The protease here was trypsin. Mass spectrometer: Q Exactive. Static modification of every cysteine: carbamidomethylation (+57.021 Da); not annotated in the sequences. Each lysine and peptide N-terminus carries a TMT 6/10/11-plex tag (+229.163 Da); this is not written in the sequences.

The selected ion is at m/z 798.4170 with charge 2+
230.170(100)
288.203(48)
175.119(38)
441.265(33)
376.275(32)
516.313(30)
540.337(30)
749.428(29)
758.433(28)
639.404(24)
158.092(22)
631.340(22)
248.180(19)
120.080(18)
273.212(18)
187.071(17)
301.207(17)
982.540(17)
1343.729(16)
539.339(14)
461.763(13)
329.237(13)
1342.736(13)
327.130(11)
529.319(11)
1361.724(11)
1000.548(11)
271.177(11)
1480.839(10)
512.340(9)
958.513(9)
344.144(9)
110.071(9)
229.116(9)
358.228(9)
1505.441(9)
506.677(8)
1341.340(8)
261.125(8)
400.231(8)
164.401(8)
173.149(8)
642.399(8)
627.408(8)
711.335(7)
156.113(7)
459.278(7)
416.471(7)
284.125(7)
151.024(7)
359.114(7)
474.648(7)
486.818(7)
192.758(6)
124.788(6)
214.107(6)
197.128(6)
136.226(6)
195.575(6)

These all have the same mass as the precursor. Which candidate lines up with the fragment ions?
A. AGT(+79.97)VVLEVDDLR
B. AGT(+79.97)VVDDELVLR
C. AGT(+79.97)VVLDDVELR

C.

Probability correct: 99%
Assigned peaks:
175.12	y1 +R
288.20	y2 +L
516.31	y4 +VE
631.34	y5 +D
958.51	y8 +VLD
301.21	b1 +A
358.23	b2 +G
158.09	y1-NH3
271.18	y2-NH3
441.27	b3-H3PO4
540.34	b4-H3PO4
639.40	b5-H3PO4
982.54	b8-H3PO4
273.21	a1
749.43	p-H3PO4²⁺
344.14	internal LDD
230.17	intact tag